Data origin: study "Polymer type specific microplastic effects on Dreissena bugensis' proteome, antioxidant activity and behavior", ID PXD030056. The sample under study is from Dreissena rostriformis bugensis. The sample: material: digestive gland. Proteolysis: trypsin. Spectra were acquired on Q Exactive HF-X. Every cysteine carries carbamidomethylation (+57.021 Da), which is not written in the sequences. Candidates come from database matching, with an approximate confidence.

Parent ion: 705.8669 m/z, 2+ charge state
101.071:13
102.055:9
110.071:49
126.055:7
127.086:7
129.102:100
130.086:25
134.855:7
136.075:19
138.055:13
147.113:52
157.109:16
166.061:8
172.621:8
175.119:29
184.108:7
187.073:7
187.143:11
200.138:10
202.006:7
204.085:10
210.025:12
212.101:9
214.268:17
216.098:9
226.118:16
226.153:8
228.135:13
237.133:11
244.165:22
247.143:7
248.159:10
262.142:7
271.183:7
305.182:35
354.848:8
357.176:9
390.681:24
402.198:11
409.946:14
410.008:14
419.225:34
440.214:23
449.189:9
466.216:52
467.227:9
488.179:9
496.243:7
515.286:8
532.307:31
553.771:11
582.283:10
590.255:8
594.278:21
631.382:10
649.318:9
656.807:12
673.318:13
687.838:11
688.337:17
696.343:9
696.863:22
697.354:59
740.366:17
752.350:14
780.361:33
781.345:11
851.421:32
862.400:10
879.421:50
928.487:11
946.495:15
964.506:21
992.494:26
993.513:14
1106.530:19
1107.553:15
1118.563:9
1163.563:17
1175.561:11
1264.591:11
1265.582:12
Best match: RHGDQWVLNGTK
P(correct): 99%
Modified residues: none | Molecular formula: C61H95N21O18 | Theoretical neutral mass: 1409.7164 Da | Intensity explained: 60% | Cleavages seen: 8 of 11 | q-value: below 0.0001 | Observed mass: 1409.719 Da | Order not fixed by the main ion series: R1-D4
Identified fragments: 147.113: y1, 248.159: y2, 305.182: y3, 419.225: y4, 532.307: y5, 631.382: y6, 466.216: b4, 594.278: b5, 780.361: b6, 390.681: b6 2+, 879.421: b7, 440.214: b7 2+, 992.494: b8, 1106.530: b9, 553.771: b9 2+, 1163.563: b10, 582.283: b10 2+, 129.102: y1-H2O, 130.086: y1-NH3, 402.198: y4-NH3, 515.286: y5-NH3, 928.487: y8-NH3, 449.189: b4-NH3, 862.400: b7-NH3, 851.421: a7, 964.506: a8, 696.863: prec-H2O 2+, 697.354: prec-NH3 2+, 200.138: internal-LN-CO, 228.135: internal-LN, 101.071: imm(Q), 110.071: imm(H)